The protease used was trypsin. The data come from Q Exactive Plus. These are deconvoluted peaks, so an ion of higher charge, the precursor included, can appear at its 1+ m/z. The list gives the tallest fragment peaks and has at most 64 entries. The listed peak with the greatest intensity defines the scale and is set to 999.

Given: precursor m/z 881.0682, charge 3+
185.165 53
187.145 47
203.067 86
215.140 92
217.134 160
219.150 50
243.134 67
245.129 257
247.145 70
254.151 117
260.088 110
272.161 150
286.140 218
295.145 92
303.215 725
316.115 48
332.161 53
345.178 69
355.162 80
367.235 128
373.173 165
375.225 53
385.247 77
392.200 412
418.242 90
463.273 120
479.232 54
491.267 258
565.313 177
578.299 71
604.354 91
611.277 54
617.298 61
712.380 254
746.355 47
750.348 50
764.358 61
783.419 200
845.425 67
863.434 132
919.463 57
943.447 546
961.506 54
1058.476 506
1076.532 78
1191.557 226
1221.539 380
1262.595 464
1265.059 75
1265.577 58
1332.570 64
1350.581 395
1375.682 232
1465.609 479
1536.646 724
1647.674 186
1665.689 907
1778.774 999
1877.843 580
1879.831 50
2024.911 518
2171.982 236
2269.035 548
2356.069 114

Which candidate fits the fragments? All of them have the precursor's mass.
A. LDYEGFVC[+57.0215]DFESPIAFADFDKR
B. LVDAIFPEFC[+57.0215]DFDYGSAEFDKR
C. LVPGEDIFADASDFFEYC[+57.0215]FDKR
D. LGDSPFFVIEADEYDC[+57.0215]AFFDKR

D, which is LGDSPFFVIEADEYDC[+57.0215]AFFDKR. Ion matches (b and y): 3 for A, 3 for B, 4 for C and 24 for D.

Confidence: 99%
Assigned peaks:
| m/z | ion |
|---|---|
| 203.07 | DS internal |
| 215.14 | IE-CO internal |
| 217.13 | PF-CO internal |
| 219.15 | FV-CO internal |
| 243.13 | IE internal |
| 245.13 | PF internal |
| 247.15 | FV internal |
| 260.09 | GDS internal |
| 286.14 | b3 |
| 295.15 | FF internal |
| 303.22 | y2 |
| 316.12 | EAD internal |
| 332.16 | SPF internal |
| 345.18 | a4 |
| 355.16 | b4-H2O |
| 373.17 | b4 |
| 392.20 | PFF internal |
| 418.24 | y3 |
| 479.23 | SPFF internal |
| 491.27 | PFFV internal |
| 565.31 | y4 |
| 604.35 | PFFVI internal |
| 611.28 | y9++ |
| 617.30 | b6 |
| 712.38 | y5 |
| 746.36 | b7-H2O |
| 764.36 | b7 |
| 783.42 | y6 |
| 845.43 | b8-H2O |
| 863.43 | b8 |
| 943.45 | y7 |
| 1058.48 | y8 |
| 1221.54 | y9 |
| 1332.57 | y10-H2O |
| 1350.58 | y10 |
| 1465.61 | y11 |
| 1536.65 | y12 |
| 1647.67 | y13-H2O |
| 1665.69 | y13 |
| 1778.77 | y14 |
| 1877.84 | y15 |
| 2024.91 | y16 |
| 2171.98 | y17 |
| 2269.04 | y18 |
| 2356.07 | y19 |